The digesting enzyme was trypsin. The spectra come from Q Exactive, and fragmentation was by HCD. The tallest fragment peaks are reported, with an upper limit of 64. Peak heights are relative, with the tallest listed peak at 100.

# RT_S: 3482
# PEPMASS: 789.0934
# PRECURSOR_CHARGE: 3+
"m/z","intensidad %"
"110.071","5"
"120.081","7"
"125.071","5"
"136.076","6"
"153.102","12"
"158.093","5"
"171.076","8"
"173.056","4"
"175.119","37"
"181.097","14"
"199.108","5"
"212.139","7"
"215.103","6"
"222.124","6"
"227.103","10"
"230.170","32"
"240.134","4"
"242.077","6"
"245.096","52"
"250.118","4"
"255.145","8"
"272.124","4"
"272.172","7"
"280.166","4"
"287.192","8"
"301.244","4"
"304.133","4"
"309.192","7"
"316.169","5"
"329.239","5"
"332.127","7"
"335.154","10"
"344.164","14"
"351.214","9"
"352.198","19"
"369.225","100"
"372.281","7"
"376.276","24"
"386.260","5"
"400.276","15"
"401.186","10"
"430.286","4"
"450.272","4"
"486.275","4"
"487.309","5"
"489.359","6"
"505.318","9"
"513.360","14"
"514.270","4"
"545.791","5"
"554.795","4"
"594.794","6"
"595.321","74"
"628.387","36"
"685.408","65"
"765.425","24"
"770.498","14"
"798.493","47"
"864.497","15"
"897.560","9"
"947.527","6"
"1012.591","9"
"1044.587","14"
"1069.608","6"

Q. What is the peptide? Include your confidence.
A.
- (tmt)-GLLDGLVN(deam)GSTPM(ox)VGIPEPPR	highly likely

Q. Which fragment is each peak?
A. y1 (175.119), y2 (272.172), y3 (369.225), y5 (595.321), y7 (765.425), y8 (864.497), y10²⁺ (554.795), b1 (287.192), b2 (400.276), b3 (513.360), b4 (628.387), b5 (685.408), b6 (798.493), b7 (897.560), b8 (1012.591), b9 (1069.608), y1-NH3 (158.093), y2-NH3 (255.145), y3-H2O (351.214), y3-NH3 (352.198), y9-CH4SO (947.527), y10-CH4SO (1044.587), y10-H2O²⁺ (545.791), a2 (372.281), a6 (770.498), int DG (173.056), int TP-H2O (181.097), int TP (199.108), int VN(deam) (215.103), int PE (227.103), int PM(ox) (245.096), int VN(deam)G (272.124), int M(ox)VG (304.133), int PM(ox)V (344.164), int PM(ox)VG (401.186), int PM(ox)VGI (514.270), cleaved tag (230.170)

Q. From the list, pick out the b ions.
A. b1, b2, b3, b4, b5, b6, b7, b8 and b9.

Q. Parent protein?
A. Synaptopodin 2-like protein (Synpo2l, Q8BWB1), residues 730 to 750.

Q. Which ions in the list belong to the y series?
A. y1, y2, y3, y5, y7, y8 and y10.

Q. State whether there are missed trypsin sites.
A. No missed sites.